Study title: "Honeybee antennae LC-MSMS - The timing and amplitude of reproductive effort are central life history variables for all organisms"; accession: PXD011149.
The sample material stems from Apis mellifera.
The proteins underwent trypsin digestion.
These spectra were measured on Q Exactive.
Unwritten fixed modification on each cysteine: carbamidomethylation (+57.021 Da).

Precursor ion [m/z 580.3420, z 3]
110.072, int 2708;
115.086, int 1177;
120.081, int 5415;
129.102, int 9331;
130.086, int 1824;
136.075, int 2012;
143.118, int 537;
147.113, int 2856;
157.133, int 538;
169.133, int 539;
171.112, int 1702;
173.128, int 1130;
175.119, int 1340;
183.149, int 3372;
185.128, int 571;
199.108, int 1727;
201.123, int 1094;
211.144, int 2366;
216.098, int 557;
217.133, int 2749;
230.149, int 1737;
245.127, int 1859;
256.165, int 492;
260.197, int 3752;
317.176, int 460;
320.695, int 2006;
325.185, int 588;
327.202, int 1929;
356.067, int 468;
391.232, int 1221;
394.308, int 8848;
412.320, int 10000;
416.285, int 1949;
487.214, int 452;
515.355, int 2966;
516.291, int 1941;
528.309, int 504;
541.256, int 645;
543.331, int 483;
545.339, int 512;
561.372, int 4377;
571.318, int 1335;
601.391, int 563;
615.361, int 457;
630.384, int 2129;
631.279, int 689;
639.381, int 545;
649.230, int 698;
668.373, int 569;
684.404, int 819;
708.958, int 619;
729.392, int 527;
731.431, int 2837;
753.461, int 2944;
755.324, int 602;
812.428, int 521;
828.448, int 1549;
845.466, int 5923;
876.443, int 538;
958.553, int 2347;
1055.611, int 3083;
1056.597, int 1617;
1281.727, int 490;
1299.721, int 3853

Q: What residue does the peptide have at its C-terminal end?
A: That is lysine (K).

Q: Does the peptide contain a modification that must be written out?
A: None to report.

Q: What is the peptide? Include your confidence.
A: IPTKPFPLNTDVGVLK
Certainty: 0.99

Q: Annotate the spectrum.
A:
y1-H2O 129.102
y8 845.466
F immonium 120.081
y12 1299.721
y2 260.197
a2 183.149
y10 1055.611
y5 515.355
y1 147.113
y7 731.431
b2 211.144
y9 958.553
y6 630.384
y4 416.285
internal PTK 327.202
y1-NH3 130.086
y8-NH3 828.448
b7 2+ 391.232
b6 684.404
internal PLN 325.185
internal PTKPFP 668.373
y10 2+ 528.309
internal VGV 256.165
y12-H2O 1281.727

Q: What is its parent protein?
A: Coatomer subunit delta (552346, A0A7M7TFV7), residues 351 to 366.

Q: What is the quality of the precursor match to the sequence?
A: Calc. m/z 580.3416, error +0.7 ppm.

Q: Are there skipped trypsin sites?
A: None present.